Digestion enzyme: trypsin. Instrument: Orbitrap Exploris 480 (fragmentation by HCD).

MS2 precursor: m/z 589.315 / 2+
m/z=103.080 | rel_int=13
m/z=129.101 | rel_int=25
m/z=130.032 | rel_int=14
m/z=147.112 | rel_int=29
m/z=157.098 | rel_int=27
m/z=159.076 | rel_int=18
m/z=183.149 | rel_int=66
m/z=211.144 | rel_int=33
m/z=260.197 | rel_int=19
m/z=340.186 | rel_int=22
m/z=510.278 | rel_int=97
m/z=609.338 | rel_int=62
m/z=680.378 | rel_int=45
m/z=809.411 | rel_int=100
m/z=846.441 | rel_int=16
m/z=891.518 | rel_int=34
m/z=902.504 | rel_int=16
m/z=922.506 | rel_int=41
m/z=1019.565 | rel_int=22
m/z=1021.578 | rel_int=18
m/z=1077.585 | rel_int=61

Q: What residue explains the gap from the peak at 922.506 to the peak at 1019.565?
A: It works out to 97.059, which fits proline (P) (residue mass 97.053).

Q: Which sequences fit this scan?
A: ASPLEAPFAFK
Estimated probability: 0.99

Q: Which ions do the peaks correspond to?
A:
147.112,y1
609.338,y5
680.378,y6
809.411,y7
922.506,y8
1019.565,y9
510.278,y9^2
159.076,b2
129.101,y1-H2O
183.149,int. PL-CO
211.144,int. PL
340.186,int. PLE

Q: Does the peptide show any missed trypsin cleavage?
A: None were missed.